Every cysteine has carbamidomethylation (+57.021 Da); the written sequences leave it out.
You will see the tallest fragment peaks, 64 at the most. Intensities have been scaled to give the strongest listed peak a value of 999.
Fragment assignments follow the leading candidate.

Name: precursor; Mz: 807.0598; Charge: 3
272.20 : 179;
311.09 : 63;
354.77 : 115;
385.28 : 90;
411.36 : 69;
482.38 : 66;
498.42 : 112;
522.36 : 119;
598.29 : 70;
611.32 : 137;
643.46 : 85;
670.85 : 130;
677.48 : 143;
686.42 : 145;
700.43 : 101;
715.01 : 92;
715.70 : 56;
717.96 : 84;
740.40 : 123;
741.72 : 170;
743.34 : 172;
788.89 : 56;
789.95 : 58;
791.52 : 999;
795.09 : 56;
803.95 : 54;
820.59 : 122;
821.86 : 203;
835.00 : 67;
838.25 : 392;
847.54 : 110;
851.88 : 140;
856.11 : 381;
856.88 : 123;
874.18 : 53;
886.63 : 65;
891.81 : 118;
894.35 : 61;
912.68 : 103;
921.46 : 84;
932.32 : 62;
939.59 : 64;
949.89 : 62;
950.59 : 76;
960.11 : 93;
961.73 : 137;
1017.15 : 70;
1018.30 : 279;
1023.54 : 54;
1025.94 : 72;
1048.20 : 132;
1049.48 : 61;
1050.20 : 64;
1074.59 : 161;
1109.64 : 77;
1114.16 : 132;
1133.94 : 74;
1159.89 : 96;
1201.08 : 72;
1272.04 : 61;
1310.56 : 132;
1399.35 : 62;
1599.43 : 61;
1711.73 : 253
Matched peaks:
272.20: y2
385.28: y3
498.42: y4
354.77: y6++
411.36: y7++
686.42: y13++
743.34: y14++
791.52: y15++
891.81: y17++
838.25: b9
1048.20: b11
1711.73: b18
961.73: b20++
1018.30: b21++
677.48: y13-H2O++
740.40: b9-H3PO4
950.59: b11-H3PO4
643.46: b14-H3PO4++
912.68: b20-H3PO4++
1114.16: b23-H2O++
611.32: y5 or b8-H3PO4
856.11: y16++ or b19-H3PO4++
Assignment: S(+79.97)VDGGAAAEPIS(+79.97)PASGALPLLLPR [probable, 90%]; else S(+79.97)VDGGAAAEPISPAS(+79.97)GALPLLLPR [unlikely, 10%]
The doubt is over which residue is modified.
PTMs: phosphorylation on S1 and phosphorylation on S12
Precursor error: -0.9 ppm
Intensity explained: 55%
Observed mass: 2418.158 Da
Residues whose order the peaks leave open: S1-A7, A8-E9, S12-A17, P19-L20, P23-R24

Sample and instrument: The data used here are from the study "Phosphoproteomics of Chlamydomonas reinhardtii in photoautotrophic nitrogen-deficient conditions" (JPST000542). Sample details: organism: Chlamydomonas reinhardtii; material: cells; genotype: wild type; medium: photoautotrophic, nitrogen-deficient, air with 5% CO2. Protease: trypsin. These spectra were measured on LTQ Orbitrap. Expect fragment mass errors of up to 0.5 m/z.